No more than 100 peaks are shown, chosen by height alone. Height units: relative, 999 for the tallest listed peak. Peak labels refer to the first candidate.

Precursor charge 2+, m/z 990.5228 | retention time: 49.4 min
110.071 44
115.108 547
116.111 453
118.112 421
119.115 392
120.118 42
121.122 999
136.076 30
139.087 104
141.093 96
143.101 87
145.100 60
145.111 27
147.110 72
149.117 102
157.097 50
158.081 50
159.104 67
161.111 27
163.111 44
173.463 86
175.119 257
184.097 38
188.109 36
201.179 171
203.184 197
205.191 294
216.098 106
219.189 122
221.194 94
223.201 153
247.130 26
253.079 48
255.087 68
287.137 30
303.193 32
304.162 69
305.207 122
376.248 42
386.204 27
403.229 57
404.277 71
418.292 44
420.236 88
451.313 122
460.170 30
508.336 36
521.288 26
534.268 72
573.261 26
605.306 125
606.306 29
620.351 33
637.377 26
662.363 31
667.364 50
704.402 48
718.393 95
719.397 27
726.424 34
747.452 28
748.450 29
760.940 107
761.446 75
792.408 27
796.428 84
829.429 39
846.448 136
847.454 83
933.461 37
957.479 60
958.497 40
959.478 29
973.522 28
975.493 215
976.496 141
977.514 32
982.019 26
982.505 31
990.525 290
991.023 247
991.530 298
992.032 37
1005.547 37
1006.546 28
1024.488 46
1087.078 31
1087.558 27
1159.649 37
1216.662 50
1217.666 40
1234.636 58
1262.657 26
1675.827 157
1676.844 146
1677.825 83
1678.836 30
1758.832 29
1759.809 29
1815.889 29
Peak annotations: reporter ion (121.12), reporter ion (115.11), reporter ion (116.11), reporter ion (118.11), reporter ion (119.12), precursor 2+ 13C2 (991.53), precursor 2+ (990.53), y1 (175.12), precursor 2+ 13C (991.02), y8 (975.49), y8 13C (976.50), y7 (846.45), y5 (605.31), y10 2+ (760.94), b2 (216.10), y6 (718.39), y7 13C (847.45), y10 2+ 13C (761.45), y4 (534.27), y2 (304.16), y8-H2O (957.48), y3 (403.23), y9 2+ (704.40), reporter ion (120.12), y7-NH3 (829.43), precursor 2+ 13C3 (992.03), b6 (1005.55), y2-NH3 (287.14), b4 (460.17), y5 13C (606.31), b6 13C (1006.55), y3-NH3 (386.20), y6 13C (719.40), b5 (573.26), b8 (1262.66), precursor-NH3 2+ (982.02)
Shortlist: {"SQEDLK(itraq8)EQLAMVER": 0.99}
PTMs: an iTRAQ 8-plex tag on K6
Formula: C76[13C]7H142N23[15N]O29S
Calculated monoisotopic mass: 1979.0300 Da
Mass error: +0.5 ppm
Matched intensity: 58%
Backbone bonds with an ion: 11 of 13
Observed mass: 1979.031 Da
Residues the ladder does not order: S1-Q2, E3-D4

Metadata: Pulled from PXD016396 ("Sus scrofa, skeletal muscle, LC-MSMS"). Organism(s): Sus scrofa domesticus. Sample conditions: run type: fraction series; strain: Duroc x Landrace x Large White crossbred; material: longissimus dorsi skeletal muscle; multiplexed diets: control (1.31% lysine), lysine deficiency (0.83% lysine), lysine rescue, pooled reference; fraction: 8. Proteins were subjected to digestion with trypsin. Note that the data were acquired on Orbitrap Fusion with HCD fragmentation.